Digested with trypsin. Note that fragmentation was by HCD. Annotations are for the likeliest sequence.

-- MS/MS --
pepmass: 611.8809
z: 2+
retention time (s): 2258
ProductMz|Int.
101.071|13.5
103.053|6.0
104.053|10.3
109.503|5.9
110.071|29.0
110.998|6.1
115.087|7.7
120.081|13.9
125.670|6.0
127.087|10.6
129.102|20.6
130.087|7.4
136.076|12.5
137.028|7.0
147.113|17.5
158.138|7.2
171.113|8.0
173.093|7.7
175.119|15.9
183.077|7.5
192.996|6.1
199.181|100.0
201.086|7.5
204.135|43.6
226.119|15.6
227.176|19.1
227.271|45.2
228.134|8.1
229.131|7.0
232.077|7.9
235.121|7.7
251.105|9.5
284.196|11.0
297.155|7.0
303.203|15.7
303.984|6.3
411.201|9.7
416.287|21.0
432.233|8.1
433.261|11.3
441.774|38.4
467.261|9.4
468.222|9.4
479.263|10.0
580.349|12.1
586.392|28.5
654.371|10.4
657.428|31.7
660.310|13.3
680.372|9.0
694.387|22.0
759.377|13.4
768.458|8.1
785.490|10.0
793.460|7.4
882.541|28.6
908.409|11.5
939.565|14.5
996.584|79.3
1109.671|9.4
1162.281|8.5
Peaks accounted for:
101.071: imm Q
129.102: y1-H2O
130.087: y1-NH3
147.113: y1
171.113: internal LG
199.181: a2
204.135: y2
226.119: internal PQ
227.176: b2
228.134: internal LGG
284.196: b3
297.155: internal PQA
303.203: y3
416.287: y4
433.261: y9-NH3++
441.774: y9++
467.261: internal PQAGI
580.349: internal PQAGII
586.392: y6
657.428: y7
694.387: b8
768.458: y8-NH3
785.490: y8
882.541: y9
939.565: y10
996.584: y11
1109.671: y12
Assignment: LLGGPQAGIIVGK
Match confidence: secure
Alternative assignments: n/a
Formula: C56H99N15O15
Intensity explained: 63%
Bond coverage: 12 of 12
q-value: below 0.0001
Order not shown by the fragments: none